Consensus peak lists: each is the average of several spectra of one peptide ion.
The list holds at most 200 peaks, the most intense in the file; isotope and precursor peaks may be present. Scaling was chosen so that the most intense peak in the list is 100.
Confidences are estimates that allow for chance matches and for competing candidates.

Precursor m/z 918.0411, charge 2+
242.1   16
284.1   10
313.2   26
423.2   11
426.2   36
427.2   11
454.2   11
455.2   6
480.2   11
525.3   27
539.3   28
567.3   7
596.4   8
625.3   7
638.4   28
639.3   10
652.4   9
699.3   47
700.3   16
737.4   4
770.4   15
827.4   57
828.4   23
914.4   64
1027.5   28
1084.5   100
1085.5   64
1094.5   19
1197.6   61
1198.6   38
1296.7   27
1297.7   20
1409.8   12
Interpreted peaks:
242.1 b3
313.2 b4
426.2 b5
427.2 b5 isotope
539.3 b6
638.4 b7
639.3 b7 isotope
699.3 y7
700.3 y7 isotope
770.4 y8
827.4 y9
828.4 y9 isotope
914.4 y10
1027.5 y11
1084.5 y12
1085.5 y12 isotope
1197.6 y13
1198.6 y13 isotope
1296.7 y14
1297.7 y14 isotope
1409.8 y15
Candidate sequences:
- GLAALLVLGLSGAPAADVAR [99%]
Matched intensity: 85% | Residues whose order the peaks leave open: G1-A3, P14-R20

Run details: Organism(s): Zea mays. The peptide ions were fragmented by HCD. Fragment tolerance: 0.5 m/z.